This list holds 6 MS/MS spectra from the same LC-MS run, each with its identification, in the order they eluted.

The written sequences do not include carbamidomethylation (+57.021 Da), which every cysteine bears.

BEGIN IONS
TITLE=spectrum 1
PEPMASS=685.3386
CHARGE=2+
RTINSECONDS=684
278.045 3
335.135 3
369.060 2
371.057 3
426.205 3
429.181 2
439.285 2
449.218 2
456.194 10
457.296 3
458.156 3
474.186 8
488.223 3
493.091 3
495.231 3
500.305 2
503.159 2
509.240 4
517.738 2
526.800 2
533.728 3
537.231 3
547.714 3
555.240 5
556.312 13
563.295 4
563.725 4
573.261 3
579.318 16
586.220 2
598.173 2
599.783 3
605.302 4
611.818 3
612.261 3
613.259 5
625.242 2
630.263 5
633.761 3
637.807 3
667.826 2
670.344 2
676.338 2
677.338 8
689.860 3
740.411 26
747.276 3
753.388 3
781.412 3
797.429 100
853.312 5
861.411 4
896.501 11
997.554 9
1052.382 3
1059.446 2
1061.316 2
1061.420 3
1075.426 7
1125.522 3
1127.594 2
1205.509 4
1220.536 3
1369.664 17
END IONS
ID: ENETVGPSGPGVAR (confidence 0.90)
Molecular formula: C56H92N18O22; Precursor mass error: -0.5 ppm; Order not fixed by the main ion series: E1-E3, P7-S8, G9-R14
Fragment annotation:
y6 556.312
y8 740.411
y9 797.429
y10 896.501
y11 997.554
b4 474.186
b5 573.261
b6 630.263
y13-H2O²⁺ 611.818
b5-H2O 555.240
b6-H2O 612.261
b6-NH3 613.259
p-H2O²⁺ 676.338

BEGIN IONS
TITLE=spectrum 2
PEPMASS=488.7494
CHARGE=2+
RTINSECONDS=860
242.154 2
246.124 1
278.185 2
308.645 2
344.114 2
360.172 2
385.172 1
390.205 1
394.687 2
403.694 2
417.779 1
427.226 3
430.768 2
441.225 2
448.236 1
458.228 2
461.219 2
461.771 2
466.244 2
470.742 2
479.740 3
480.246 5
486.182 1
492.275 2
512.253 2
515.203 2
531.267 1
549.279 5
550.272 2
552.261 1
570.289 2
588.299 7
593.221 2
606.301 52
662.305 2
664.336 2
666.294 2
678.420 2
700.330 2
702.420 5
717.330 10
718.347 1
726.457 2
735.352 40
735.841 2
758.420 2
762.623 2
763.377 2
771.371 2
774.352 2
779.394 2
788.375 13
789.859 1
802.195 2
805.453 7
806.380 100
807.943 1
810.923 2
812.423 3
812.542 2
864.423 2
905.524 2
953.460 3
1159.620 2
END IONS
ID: GIAEGTWSR (confidence 0.99)
Molecular formula: C42H65N13O14; Precursor mass error: +7.0 ppm; Order not fixed by the main ion series: G1-I2, W7-R9
Fragment annotation:
y3 448.236
y4 549.279
y5 606.301
y6 735.352
y7 806.380
y7²⁺ 403.694
b3 242.154
y4-H2O 531.267
y6-H2O 717.330
y7-H2O 788.375
y7-H2O²⁺ 394.687
p-H2O²⁺ 479.740

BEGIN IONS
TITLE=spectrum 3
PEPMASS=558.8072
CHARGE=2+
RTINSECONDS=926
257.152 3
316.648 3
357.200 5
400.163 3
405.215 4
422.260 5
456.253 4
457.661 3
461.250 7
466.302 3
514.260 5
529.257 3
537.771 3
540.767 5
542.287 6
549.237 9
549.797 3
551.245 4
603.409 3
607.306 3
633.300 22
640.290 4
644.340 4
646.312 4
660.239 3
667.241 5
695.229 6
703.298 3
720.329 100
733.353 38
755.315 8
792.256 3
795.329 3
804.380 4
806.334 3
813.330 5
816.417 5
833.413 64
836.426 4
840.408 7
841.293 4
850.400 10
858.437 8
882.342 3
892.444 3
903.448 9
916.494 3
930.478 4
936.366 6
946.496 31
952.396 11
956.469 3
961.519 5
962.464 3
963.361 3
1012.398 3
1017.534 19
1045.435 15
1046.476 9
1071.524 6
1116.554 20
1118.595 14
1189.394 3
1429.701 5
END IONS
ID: VALLSGDSQAR (confidence 0.99)
Molecular formula: C46H81N15O17; Precursor mass error: +5.7 ppm; Order not fixed by the main ion series: G6-D7, S8-R11
Fragment annotation:
y4 461.250
y6 633.300
y7 720.329
y8 833.413
y9 946.496
y10 1017.534
y7-NH3 703.298
b5-H2O 466.302
p-H2O²⁺ 549.797

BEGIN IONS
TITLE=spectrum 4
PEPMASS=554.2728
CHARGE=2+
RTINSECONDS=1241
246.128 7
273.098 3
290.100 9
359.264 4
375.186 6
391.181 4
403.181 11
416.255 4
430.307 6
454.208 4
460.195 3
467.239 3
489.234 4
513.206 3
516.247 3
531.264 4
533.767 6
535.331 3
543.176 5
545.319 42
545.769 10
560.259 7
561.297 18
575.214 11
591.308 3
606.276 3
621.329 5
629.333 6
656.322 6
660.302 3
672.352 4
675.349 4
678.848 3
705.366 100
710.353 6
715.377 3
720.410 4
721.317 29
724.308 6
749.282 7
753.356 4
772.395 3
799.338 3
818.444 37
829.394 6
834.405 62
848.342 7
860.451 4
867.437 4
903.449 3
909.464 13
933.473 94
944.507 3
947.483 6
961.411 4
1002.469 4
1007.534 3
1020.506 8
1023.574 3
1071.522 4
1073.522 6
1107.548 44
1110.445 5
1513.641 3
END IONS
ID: SSDLCDAVLK (confidence 0.99)
Molecular formula: C45H78N12O18S; Precursor mass error: +3.0 ppm; Order not fixed by the main ion series: none
Fragment annotation:
y3 359.264
y4 430.307
y5 545.319
y6 705.366
y7 818.444
y8 933.473
y8²⁺ 467.239
y9 1020.506
b3 290.100
b4 403.181
b7 749.282
b8 848.342
b9 961.411
a4 375.186

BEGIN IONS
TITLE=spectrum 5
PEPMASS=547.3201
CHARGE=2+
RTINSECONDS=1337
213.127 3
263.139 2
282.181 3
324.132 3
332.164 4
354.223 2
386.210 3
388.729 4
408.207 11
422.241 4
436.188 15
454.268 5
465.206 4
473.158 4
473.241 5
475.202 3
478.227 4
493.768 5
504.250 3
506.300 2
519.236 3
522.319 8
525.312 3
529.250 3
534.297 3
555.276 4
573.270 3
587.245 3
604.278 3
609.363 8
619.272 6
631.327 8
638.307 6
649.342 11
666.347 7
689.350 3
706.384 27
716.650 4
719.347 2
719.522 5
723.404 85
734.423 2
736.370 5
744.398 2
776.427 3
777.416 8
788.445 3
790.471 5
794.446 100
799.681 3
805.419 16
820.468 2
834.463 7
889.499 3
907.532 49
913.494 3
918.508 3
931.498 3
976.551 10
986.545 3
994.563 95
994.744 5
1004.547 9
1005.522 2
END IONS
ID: VSIANSYVIK (confidence 0.99)
Molecular formula: C50H84N12O15; Precursor mass error: +7.1 ppm; Order not fixed by the main ion series: S6-K10
Fragment annotation:
y5 609.363
y6 723.404
y7 794.446
y8 907.532
y8²⁺ 454.268
y9 994.563
y6-NH3 706.384
y7-H2O 776.427
y7-NH3 777.416
y9-H2O 976.551
b3-H2O 282.181
b6-NH3 555.276
internal YV 263.139
internal ANSY 436.188

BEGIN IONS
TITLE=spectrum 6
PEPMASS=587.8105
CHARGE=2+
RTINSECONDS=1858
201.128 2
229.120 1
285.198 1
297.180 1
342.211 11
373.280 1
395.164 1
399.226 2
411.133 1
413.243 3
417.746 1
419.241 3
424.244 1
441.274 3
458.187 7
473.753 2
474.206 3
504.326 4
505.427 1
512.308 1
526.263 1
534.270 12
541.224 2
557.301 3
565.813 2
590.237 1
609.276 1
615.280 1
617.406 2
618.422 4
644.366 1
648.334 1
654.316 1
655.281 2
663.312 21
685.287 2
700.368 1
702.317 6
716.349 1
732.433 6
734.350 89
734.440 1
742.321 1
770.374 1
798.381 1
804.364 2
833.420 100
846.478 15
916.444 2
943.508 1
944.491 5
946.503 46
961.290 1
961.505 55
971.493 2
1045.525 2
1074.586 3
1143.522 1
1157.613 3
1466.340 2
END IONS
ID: DIIVAEDFPR (confidence 0.99)
Molecular formula: C53H83N13O17; Precursor mass error: +2.9 ppm; Order not fixed by the main ion series: D1-I2, F8-R10
Fragment annotation:
y3 419.241
y4 534.270
y5 663.312
y6 734.350
y7 833.420
y8 946.503
y8²⁺ 473.753
b2 229.120
b4 441.274
b5 512.308
internal IVAE 413.243

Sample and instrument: The biological material was derived from Phytophthora nicotianae. Conditions of this sample: material: zoospore flagella membrane fraction; time: zoospore stage; medium: V8 liquid medium, then 2% water agar for 7 days, zoospores released in water; extract: membrane-enriched (Mem-PER), SDS-PAGE gel band in-gel tryptic digest. Protein cleavage by trypsin. Instrument used: timsTOF Pro.